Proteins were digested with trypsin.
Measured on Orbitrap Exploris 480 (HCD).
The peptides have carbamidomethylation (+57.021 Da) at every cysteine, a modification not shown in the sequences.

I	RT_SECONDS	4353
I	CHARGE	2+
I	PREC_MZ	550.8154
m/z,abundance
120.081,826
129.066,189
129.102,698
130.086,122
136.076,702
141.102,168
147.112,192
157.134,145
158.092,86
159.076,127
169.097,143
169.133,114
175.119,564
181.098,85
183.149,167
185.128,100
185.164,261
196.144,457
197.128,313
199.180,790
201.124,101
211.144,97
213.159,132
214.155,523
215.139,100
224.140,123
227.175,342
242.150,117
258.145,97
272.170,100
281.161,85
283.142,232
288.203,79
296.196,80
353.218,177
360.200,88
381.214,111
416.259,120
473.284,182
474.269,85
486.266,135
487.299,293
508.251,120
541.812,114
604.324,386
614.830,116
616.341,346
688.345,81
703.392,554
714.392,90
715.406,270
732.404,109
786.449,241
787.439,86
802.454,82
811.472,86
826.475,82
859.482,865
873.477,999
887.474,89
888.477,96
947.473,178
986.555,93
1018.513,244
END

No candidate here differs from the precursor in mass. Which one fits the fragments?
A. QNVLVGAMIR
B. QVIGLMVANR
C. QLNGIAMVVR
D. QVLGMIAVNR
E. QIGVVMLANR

It is E, QIGVVMLANR.

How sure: secure, 99%
Peak annotations:
175.12  y1 +R
360.20  y3 +AN
473.28  y4 +L
604.32  y5 +M
703.39  y6 +V
802.45  y7 +V
859.48  y8 +G
242.15  b2 +QI
158.09  y1-NH3
224.14  b2-H2O
281.16  b3-H2O
381.21  b4-NH3
214.16  a2
541.81  p-H2O^2
Apparently also in the isolation window: LLSAVEAGLAR, 2+, precursor 550.33. Ions: b2 227.18, y4 416.26, y5 487.30, y6 616.34, y7 715.41, y8 786.45, y9 873.48